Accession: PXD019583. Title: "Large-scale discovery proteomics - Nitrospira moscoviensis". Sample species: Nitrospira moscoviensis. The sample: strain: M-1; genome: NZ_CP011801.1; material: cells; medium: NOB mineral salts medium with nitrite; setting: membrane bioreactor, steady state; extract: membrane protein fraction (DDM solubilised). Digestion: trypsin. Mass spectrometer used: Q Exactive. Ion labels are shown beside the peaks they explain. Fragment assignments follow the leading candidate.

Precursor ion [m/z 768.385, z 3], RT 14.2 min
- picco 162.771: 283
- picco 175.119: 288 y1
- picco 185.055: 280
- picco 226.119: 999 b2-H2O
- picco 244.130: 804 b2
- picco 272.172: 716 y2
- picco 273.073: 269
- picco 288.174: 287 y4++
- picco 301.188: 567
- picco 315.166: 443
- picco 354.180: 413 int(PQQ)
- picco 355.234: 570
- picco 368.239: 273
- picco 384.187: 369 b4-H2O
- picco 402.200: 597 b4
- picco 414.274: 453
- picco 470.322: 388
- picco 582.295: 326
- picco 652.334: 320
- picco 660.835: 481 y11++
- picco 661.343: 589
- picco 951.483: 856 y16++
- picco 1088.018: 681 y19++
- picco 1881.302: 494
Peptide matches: {"KDSAPQQLDQGSEESKFRPR": "high"}
Chemical formula: C96H155N31O35
Explained intensity: 55%
Backbone bonds with an ion: 7 of 19
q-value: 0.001
Protein: Large ribosomal subunit protein uL5 (rplE, A0A0K2G9J7)